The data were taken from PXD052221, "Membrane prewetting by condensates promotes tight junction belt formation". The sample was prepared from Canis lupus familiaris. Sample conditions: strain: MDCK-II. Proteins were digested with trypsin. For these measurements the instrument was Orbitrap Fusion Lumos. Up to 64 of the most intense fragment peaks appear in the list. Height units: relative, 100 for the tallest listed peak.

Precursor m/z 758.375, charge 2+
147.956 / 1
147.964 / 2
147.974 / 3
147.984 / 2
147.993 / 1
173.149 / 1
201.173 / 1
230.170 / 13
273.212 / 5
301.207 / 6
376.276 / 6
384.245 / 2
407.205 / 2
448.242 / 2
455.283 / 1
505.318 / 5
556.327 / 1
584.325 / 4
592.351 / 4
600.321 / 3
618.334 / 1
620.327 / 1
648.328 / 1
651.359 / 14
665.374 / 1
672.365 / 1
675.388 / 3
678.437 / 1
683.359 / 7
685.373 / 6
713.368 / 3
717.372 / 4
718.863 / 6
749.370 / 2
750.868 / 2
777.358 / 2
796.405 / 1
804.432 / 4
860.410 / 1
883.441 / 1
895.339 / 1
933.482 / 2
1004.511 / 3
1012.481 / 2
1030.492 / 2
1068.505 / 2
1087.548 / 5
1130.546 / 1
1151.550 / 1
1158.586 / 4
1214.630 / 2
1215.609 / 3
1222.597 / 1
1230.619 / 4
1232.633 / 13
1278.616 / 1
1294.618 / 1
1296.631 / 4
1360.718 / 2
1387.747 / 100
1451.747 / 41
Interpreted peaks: 376.276 y1; 505.318 y2; 592.351 y3; 1068.505 y7; 301.207 b1; 448.242 b2; 648.328 b4; 777.358 b5; 675.388 y4-CH4SO; 804.432 y5-CH4SO; 1004.511 y7-CH4SO; 1151.550 y8-CH4SO; 384.245 b2-CH4SO; 455.283 b3-CH4SO; 584.325 b4-CH4SO; 713.368 b5-CH4SO; 273.212 a1; 620.327 a4; 749.370 p-H2O 2+; 230.170 intact tag
Match: [TMT6plex]-AM[Oxidation]AEEM[Oxidation]SEK[TMT6plex]
Chance of being right: 0.90
Modifications: a TMT 6/10/11-plex tag on the N-terminus, oxidation on M2, oxidation on M6 and a TMT 6/10/11-plex tag on K9
Bonds covered: 7 of 8
Protein match: Caveolin-1 (CAV1, P33724)
Protein's organism: Canis lupus